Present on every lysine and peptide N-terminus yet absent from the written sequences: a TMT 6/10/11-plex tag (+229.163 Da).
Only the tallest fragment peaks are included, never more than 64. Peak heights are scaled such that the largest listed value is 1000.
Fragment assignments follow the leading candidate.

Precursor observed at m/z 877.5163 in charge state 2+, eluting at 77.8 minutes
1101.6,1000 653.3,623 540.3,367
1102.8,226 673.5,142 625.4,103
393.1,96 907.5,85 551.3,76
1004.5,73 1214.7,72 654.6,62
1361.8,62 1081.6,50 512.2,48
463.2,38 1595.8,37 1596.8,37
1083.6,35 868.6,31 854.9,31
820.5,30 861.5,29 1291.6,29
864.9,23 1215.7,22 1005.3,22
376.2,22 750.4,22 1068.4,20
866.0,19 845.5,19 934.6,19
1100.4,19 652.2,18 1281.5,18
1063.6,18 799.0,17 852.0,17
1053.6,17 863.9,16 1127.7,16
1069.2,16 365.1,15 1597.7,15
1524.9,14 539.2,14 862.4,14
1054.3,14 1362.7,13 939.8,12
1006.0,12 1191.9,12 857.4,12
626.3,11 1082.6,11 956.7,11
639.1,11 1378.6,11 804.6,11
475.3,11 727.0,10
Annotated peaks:
y1 376.2
b1 393.1
y2 463.2
a2 512.2
b2 540.3
y8++ 551.3
a3 625.4
b3 653.3
y4 673.5
b4 750.4
y5 820.5
precursor-H2O++ 868.6
y6 907.5
y7 1004.5
y7 M+1 1005.3
b7 1081.6
b7 M+1 1082.6
y8-H2O 1083.6
y8 1101.6
y8 M+1 1102.8
y9 1214.7
y9 M+1 1215.7
b9 1291.6
y10 1361.8
y10 M+1 1362.7
Best hit: YFLPPSFPISK, almost certain, 99%
Formula: C82[13C]8H134N14[15N]2O19 | Calculated monoisotopic mass: 1753.0220 Da | Mass error: -2.3 ppm | Share of listed intensity explained: 83% | Bond coverage: 9 of 10 | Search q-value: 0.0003

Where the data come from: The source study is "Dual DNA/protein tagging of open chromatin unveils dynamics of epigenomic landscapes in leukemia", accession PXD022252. Source organism: Homo sapiens. Recorded for this sample: material: nuclear lysate; extract: streptavidin enrichment of biotin-tagged chromatin proteins. The protein sample was treated with trypsin for digestion. Instrument and fragmentation method: LTQ Orbitrap, CID. Fragment masses are of low resolution, good to about 0.5 m/z.